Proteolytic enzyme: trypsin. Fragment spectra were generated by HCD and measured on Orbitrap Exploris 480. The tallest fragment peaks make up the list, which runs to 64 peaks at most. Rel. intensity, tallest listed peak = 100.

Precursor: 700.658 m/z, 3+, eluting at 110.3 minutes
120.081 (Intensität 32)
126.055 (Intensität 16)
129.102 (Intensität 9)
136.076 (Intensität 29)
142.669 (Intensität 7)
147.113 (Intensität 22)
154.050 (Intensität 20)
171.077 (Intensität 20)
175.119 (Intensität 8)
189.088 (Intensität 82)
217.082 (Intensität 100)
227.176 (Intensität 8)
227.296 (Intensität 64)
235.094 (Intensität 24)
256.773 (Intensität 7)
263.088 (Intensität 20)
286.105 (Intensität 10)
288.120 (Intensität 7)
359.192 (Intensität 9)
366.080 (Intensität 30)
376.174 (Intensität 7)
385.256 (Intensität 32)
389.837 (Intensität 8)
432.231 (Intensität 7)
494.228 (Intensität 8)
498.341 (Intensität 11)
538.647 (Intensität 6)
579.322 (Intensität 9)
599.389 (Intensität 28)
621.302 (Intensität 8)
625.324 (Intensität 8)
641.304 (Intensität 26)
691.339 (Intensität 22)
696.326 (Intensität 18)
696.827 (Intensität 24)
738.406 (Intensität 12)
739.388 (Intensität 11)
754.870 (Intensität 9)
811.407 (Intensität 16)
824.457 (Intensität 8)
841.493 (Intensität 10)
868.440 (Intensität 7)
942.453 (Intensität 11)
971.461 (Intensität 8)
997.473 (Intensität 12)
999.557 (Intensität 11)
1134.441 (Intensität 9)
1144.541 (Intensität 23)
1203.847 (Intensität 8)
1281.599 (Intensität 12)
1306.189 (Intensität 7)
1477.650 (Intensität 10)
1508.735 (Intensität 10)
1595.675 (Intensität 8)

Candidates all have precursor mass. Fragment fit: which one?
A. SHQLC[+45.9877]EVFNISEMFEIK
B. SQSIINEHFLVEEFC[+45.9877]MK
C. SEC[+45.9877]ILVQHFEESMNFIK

Option C: SEC[+45.9877]ILVQHFEESMNFIK. b and y ion matches: 1 for A, 1 for B and 13 for C.

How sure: 99%
Fragment ions: {"imm(F)": 120.081, "y1-18": 129.102, "y1": 147.113, "a2": 189.088, "b2": 217.082, "internal IL": 227.176, "internal C[+45.9877]I-28": 235.094, "internal C[+45.9877]I": 263.088, "b3": 366.080, "internal C[+45.9877]IL": 376.174, "y10(2+)": 641.304, "y11-18(2+)": 696.326, "y11-17(2+)": 696.827, "y6": 739.388, "y12(2+)": 754.870, "y13(2+)": 811.407, "y7": 868.440, "y15(2+)": 942.453, "y8": 997.473, "y9": 1144.541, "y10": 1281.599, "y12": 1508.735}